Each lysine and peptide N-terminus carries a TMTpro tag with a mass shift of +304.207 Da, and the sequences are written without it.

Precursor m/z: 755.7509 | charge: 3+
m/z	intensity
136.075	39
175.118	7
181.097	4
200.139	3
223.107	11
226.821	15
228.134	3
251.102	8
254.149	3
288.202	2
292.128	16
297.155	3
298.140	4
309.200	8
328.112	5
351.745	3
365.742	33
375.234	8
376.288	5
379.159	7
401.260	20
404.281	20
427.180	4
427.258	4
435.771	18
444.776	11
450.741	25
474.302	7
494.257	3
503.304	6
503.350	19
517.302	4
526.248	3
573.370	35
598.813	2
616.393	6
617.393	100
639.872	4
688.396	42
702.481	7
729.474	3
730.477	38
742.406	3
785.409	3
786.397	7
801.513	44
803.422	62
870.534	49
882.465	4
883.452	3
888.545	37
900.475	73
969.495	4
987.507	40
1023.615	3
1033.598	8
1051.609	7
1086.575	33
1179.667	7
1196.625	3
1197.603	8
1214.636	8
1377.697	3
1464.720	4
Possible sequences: {"VVNIASYQVSPN(deam)DVVSIR": "firm, 99%"}
Molecular formula: C94[13C]7H166N24[15N]2O32
Precursor error: -1.2 ppm
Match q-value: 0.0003
Residues whose order the peaks leave open: none
Interpreted peaks: Y immonium 136.08 | y1 175.12 | NI-CO internal 200.14 | SY-CO internal 223.11 | NI internal 228.13 | SY internal 251.10 | y2 288.20 | YQ internal 292.13 | PN(deam)D internal 328.11 | y3 375.23 | a1 376.29 | SYQ internal 379.16 | b1 404.28 | PN(deam)DV internal 427.18 | y8++ 450.74 | y4 474.30 | y9++ 494.26 | b2 503.35 | PN(deam)DVV internal 526.25 | y5 573.37 | y11-H2O++ 598.81 | b3 617.39 | y6 688.40 | a4 702.48 | b4 730.48 | y7-H2O 785.41 | y7-NH3 786.40 | b5 801.51 | y7 803.42 | b6-H2O 870.53 | y8-H2O 882.47 | y8-NH3 883.45 | b6 888.55 | y8 900.48 | y9-H2O 969.50 | y9 987.51 | a7 1023.62 | b7-H2O 1033.60 | b7 1051.61 | y10 1086.58 | b8 1179.67 | y11-H2O 1196.63 | y11-NH3 1197.60 | y11 1214.64 | y12 1377.70 | y13 1464.72

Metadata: Enzyme used for proteolysis: trypsin. The measurements were made on Orbitrap Fusion Lumos.